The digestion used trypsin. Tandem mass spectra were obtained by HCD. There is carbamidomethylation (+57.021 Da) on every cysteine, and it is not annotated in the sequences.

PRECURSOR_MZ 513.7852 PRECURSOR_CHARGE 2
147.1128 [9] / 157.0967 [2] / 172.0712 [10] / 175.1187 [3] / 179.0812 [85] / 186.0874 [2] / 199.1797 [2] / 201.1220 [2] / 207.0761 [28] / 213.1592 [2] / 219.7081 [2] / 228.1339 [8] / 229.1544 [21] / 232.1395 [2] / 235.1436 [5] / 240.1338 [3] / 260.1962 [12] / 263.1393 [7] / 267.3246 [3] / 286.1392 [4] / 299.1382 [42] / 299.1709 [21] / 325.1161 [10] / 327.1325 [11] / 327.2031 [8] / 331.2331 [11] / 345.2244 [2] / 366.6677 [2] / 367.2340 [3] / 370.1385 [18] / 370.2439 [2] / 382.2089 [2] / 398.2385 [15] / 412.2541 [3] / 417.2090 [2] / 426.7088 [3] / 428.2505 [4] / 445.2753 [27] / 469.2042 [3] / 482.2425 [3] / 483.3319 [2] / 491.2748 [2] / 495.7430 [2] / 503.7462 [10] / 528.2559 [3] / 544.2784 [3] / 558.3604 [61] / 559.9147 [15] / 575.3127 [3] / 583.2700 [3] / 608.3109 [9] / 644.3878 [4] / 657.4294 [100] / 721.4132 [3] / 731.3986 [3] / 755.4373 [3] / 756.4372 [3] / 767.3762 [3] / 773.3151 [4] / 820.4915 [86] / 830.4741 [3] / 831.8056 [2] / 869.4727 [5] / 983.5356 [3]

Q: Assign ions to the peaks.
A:
147.11 y1 +K
260.20 y2 +L
331.23 y3 +A
445.28 y4 +N
558.36 y5 +L
657.43 y6 +V
820.49 y7 +Y
207.08 b1 +[Carbamyl]-Y
370.14 b2 +Y
469.20 b3 +V
767.38 b6 +LNA
428.25 y4-NH3
179.08 a1
186.09 internal-NA
213.16 internal-VL
228.13 internal-LN
235.14 internal-YV-CO
263.14 internal-YV
299.17 internal-LNA
327.20 internal-VLN
398.24 internal-VLNA
412.25 internal-LNAL

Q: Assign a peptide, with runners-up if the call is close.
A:
* [Carbamyl]-YYVLNALK [confident]

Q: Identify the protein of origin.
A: Pre-mRNA-processing-splicing factor 8 (PRPF8, Q6P2Q9), residues 453 to 460.

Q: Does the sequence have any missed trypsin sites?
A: Zero missed sites.

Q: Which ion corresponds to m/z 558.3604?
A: At m/z 558.3604 the ion is y5, which denotes the last 5 residues (LNALK), charge 1+.